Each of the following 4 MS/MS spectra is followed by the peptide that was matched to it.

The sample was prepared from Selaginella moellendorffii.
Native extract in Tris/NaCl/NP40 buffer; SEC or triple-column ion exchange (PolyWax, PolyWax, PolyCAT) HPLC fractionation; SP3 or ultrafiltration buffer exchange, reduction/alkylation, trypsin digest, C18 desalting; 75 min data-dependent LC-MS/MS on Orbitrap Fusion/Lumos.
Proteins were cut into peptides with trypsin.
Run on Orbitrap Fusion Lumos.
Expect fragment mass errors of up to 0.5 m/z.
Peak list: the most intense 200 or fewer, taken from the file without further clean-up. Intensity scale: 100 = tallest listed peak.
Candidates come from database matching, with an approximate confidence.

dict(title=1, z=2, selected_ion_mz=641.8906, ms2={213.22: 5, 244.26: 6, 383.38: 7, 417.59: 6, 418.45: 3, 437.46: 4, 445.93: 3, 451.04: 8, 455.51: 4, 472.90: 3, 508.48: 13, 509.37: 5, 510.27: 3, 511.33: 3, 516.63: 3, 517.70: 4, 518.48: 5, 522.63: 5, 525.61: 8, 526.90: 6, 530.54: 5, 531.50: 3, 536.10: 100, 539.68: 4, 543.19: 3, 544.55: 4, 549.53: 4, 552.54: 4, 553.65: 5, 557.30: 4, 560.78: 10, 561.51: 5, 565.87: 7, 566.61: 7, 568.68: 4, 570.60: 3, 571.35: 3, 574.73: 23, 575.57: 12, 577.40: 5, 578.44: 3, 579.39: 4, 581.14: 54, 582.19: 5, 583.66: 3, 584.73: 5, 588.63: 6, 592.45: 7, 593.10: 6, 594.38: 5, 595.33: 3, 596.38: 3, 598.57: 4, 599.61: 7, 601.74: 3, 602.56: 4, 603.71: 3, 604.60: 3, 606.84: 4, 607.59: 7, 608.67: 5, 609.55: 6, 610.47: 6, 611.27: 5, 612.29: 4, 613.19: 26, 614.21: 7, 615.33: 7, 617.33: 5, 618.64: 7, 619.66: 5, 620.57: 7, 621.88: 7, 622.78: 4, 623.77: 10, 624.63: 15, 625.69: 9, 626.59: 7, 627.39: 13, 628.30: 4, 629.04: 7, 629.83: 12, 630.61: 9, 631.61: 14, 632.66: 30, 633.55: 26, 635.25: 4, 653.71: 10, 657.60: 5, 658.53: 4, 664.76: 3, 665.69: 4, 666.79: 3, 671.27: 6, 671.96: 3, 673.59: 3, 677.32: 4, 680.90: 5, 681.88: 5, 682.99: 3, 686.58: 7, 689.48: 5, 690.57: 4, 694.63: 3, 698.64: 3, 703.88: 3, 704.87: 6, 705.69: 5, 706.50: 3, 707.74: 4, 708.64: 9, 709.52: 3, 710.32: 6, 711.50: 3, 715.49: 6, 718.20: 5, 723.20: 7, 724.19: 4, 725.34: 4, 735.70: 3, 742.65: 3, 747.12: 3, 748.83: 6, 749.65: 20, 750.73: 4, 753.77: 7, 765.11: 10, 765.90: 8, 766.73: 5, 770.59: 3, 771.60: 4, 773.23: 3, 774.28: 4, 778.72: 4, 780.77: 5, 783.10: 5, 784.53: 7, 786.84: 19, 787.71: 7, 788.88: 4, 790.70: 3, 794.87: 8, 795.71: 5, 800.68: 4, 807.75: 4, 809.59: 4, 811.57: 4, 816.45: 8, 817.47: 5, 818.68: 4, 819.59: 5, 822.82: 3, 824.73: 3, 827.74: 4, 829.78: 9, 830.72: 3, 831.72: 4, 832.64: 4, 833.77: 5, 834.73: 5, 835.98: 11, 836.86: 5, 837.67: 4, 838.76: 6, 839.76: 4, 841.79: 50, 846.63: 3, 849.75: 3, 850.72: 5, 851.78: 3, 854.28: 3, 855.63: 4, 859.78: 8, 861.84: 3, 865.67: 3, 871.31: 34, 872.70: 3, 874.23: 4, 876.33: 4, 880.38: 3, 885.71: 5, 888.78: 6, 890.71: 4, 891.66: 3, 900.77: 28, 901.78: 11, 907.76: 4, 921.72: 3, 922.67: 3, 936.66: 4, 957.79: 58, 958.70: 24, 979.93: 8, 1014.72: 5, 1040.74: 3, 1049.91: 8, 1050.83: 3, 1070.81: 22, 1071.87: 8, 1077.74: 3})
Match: VLIGPNSALALSK [98%]
Monoisotopic mass: 1281.7656 Da
Matched intensity: 18%
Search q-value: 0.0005
Precursor neutral mass: 1281.767 Da
Fragment matches:
| m/z | ion |
|---|---|
| 536.10 | y11(2+) |
| 865.67 | b9 |
| 900.77 | y9 |
| 901.78 | y9 iso1 |
| 957.79 | y10 |
| 958.70 | y10 iso1 |
| 1049.91 | b11 |
| 1050.83 | b11 iso1 |
| 1070.81 | y11 |
| 1071.87 | y11 iso1 |

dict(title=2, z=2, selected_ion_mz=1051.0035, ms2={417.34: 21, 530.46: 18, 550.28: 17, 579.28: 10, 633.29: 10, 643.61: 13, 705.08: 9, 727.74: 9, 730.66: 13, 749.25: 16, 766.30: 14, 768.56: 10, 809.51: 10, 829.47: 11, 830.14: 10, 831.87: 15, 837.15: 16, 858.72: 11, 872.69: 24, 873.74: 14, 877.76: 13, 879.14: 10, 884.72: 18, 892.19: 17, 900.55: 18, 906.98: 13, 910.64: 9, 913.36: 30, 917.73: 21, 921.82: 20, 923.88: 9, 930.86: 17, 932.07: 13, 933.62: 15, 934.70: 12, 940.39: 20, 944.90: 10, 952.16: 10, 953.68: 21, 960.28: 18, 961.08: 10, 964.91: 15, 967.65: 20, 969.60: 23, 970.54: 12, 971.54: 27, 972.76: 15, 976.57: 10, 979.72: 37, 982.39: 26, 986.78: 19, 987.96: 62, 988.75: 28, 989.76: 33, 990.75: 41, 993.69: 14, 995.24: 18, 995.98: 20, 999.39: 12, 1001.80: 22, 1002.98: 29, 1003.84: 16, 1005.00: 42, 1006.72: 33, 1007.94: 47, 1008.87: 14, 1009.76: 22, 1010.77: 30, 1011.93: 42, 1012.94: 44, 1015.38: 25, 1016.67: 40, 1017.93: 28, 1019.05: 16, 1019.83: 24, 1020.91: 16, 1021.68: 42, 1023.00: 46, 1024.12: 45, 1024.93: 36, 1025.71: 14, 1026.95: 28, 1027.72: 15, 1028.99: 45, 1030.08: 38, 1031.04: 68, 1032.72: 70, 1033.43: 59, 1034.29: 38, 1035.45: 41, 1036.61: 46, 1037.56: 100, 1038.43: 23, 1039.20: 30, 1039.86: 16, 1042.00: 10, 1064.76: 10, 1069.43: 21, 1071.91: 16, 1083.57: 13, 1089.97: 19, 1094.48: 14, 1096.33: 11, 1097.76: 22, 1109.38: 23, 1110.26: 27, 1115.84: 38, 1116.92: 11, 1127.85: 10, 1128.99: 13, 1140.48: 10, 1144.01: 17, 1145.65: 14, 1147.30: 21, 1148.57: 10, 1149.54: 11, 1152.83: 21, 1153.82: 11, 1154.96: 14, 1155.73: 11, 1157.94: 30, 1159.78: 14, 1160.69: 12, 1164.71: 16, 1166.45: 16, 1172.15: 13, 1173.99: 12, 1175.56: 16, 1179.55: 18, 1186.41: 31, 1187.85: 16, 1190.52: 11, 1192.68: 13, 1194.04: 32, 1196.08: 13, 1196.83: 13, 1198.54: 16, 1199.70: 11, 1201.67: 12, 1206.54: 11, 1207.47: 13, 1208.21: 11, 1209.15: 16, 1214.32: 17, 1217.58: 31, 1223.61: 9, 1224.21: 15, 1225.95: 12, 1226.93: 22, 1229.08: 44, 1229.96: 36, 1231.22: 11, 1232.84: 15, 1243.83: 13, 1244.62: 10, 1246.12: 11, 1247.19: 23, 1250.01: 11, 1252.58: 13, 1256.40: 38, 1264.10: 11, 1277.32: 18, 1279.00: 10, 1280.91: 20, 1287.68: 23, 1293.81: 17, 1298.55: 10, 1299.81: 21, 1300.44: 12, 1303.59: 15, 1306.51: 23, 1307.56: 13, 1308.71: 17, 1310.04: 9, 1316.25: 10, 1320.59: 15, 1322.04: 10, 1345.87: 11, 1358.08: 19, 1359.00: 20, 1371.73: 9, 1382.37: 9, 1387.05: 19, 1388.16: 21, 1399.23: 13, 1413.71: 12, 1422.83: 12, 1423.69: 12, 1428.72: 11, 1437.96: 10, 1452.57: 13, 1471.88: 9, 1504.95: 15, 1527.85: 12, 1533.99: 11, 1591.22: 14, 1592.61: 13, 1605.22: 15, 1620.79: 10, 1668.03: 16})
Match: EM(+15.99)YAGM(+15.99)SALQEQSIIIER [90%]
Monoisotopic mass: 2099.9867 Da
Matched intensity: 9%
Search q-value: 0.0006
Precursor neutral mass: 2099.992 Da
Fragment matches:
| m/z | ion |
|---|---|
| 643.61 | y5 |
| 730.66 | y6 |
| 858.72 | y7 |
| 913.36 | y16(2+) |
| 986.78 | b9 or y17(2+) |
| 987.96 | y8 |
| 1115.84 | y9 |
| 1116.92 | y9 iso1 |
| 1229.08 | y10 |
| 1229.96 | y10 iso1 |
| 1243.83 | b11 |
| 1371.73 | b12 |
| 1387.05 | y12 |
| 1388.16 | y12 iso1 |
| 1533.99 | y13 |
| 1591.22 | y14 |

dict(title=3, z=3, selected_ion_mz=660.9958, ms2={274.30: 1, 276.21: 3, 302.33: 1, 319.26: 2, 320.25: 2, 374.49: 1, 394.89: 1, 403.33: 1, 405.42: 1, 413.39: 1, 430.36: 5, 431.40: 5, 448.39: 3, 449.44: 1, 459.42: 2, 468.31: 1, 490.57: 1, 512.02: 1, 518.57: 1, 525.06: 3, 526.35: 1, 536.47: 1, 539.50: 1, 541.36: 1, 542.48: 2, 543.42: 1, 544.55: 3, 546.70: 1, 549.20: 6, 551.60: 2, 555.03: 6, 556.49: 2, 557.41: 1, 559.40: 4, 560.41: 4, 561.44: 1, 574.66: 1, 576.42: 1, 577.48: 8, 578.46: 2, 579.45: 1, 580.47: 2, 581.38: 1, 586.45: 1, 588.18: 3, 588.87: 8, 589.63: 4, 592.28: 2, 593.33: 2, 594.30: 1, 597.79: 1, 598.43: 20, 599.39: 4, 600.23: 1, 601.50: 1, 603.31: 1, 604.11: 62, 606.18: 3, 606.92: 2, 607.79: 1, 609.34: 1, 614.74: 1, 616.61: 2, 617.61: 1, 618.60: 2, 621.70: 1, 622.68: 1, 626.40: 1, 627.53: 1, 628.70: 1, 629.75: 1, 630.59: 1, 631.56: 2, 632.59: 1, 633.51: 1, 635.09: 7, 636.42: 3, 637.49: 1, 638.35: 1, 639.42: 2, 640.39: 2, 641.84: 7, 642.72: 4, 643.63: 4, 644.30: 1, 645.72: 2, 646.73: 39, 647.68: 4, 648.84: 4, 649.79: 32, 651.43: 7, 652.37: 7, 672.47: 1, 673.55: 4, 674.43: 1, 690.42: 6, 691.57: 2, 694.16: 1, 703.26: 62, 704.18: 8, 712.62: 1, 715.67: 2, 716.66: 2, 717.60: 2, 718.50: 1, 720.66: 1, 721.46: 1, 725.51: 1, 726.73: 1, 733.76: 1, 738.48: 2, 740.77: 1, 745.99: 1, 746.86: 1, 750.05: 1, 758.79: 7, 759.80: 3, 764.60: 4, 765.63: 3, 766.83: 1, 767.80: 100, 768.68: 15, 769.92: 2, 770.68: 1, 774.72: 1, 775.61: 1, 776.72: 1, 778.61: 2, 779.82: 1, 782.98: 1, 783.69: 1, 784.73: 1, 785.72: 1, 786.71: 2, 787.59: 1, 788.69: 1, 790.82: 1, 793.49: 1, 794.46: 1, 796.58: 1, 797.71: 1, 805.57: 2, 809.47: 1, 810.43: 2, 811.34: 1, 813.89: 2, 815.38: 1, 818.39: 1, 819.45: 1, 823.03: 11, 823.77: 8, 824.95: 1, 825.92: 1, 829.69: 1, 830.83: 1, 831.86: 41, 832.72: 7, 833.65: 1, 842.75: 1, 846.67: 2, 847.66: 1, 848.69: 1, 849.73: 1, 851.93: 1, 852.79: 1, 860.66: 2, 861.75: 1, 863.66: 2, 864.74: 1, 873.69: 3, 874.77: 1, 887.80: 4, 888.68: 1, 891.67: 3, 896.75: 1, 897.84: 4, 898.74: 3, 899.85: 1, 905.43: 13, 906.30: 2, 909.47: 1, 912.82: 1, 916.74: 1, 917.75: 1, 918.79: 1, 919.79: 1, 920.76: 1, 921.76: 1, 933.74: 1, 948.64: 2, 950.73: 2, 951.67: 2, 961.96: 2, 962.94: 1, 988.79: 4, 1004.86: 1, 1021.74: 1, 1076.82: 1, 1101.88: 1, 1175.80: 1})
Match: GDFQELDQMEAVKPFVK [99%]
Monoisotopic mass: 1979.9663 Da
Matched intensity: 46%
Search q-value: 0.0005
Precursor neutral mass: 1979.966 Da
Fragment matches:
| m/z | ion |
|---|---|
| 320.25 | b3 |
| 577.48 | b5 |
| 578.46 | b5 iso1 |
| 588.87 | y10(2+) |
| 604.11 | y15(3+) |
| 646.73 | y11(2+) |
| 690.42 | b6 |
| 691.57 | b6 iso1 |
| 703.26 | y12(2+) |
| 767.80 | y13(2+) |
| 831.86 | y14(2+) |
| 905.43 | y15(2+) |

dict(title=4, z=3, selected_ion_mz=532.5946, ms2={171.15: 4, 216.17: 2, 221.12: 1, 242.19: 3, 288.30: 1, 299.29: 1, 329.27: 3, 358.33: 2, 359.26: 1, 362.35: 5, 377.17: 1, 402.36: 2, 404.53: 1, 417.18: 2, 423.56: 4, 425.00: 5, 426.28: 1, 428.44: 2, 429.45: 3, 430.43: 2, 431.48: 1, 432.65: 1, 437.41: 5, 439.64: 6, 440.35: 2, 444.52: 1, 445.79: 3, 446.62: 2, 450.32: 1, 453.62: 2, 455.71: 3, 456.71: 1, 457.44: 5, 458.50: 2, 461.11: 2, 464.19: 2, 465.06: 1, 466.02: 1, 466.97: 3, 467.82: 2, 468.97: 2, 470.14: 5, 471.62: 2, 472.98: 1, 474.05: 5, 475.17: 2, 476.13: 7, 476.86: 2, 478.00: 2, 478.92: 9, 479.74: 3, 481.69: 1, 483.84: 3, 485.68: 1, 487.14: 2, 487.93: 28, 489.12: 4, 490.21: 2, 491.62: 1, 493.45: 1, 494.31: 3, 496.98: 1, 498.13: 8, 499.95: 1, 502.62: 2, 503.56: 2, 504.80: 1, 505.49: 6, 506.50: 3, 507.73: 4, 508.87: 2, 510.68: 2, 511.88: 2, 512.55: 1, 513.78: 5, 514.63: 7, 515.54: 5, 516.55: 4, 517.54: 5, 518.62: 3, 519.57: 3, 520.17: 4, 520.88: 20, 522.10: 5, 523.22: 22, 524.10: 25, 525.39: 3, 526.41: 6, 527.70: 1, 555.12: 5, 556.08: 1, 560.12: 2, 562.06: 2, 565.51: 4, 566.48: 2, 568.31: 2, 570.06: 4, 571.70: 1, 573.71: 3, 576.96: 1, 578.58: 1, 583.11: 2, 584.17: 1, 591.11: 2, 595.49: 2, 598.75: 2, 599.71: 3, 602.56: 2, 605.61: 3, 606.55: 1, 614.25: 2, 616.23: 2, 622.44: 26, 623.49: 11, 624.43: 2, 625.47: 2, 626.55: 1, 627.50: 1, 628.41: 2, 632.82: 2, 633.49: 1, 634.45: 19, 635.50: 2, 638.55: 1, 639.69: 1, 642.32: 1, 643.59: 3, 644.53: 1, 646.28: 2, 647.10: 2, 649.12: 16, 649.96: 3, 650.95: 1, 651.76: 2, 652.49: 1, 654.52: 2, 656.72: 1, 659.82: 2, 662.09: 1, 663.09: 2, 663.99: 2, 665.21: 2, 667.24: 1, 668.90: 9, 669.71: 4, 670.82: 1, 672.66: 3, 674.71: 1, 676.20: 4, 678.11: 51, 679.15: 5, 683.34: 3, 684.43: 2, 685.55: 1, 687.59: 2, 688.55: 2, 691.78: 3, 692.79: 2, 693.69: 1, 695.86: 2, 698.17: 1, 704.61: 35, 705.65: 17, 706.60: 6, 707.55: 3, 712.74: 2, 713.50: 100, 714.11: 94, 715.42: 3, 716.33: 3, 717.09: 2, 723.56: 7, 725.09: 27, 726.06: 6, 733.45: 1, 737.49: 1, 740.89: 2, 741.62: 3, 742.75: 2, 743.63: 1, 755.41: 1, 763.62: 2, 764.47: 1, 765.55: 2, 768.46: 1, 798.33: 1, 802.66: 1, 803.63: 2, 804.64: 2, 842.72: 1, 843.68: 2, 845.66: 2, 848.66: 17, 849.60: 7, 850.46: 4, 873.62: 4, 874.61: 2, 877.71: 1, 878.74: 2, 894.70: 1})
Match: GLASDKDWTGDGFVK [99%]
Monoisotopic mass: 1594.7627 Da
Matched intensity: 33%
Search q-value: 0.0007
Precursor neutral mass: 1594.762 Da
Fragment matches:
| m/z | ion |
|---|---|
| 171.15 | b2 |
| 242.19 | b3 |
| 329.27 | b4 |
| 478.92 | b9-18(2+) |
| 487.93 | b9(2+) |
| 622.44 | y6 |
| 623.49 | y6 iso1 |
| 634.45 | y11(2+) |
| 668.90 | y12-18(2+) |
| 678.11 | y12(2+) |
| 704.61 | y13-18(2+) |
| 713.50 | y13(2+) |
| 725.09 | b14(2+) |